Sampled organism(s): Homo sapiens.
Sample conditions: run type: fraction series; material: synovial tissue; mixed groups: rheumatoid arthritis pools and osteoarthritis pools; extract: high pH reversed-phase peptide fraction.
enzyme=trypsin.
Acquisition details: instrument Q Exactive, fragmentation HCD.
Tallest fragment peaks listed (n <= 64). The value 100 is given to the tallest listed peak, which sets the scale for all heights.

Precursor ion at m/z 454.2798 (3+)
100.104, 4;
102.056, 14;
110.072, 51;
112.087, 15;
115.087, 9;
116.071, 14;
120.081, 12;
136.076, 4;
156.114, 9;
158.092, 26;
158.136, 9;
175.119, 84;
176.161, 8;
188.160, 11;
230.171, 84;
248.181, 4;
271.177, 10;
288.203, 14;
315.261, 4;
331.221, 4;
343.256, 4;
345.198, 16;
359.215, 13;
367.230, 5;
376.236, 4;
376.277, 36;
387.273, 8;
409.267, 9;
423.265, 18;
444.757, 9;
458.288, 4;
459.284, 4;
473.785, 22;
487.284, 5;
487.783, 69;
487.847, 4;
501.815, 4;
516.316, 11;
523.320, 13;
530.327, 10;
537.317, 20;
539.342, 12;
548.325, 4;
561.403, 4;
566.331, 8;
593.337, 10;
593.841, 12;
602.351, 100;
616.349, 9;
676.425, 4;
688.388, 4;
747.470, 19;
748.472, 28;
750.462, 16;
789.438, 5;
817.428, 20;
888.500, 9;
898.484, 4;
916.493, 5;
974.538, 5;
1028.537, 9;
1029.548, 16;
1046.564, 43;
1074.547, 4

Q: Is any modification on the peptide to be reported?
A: Yes. Modification entry: a TMT 6/10/11-plex tag on the N-terminus and a TMT 6/10/11-plex tag on K2.

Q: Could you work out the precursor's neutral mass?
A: 1359.818 Da, found by subtracting 1.00728 from the m/z and multiplying the difference by 3.

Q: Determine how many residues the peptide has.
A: 7 residues.

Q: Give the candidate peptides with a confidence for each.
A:
* (tmt)-EK(tmt)EEVIR (99%)

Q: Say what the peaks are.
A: y1 (175.119), y2 (288.203), y3 (387.273), y4 (516.316), y6^2 (501.815), b1 (359.215), b3^2 (423.265), b4^2 (487.783), b5^2 (537.317), y1-NH3 (158.092), y2-NH3 (271.177), a1 (331.221), K(tmt)EE internal (616.349), immonium E (102.056), immonium R-NH3 (112.087), whole tag (230.171)

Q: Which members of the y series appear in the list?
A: y1, y2, y3, y4 and y6.

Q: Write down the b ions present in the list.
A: b1, b3, b4 and b5.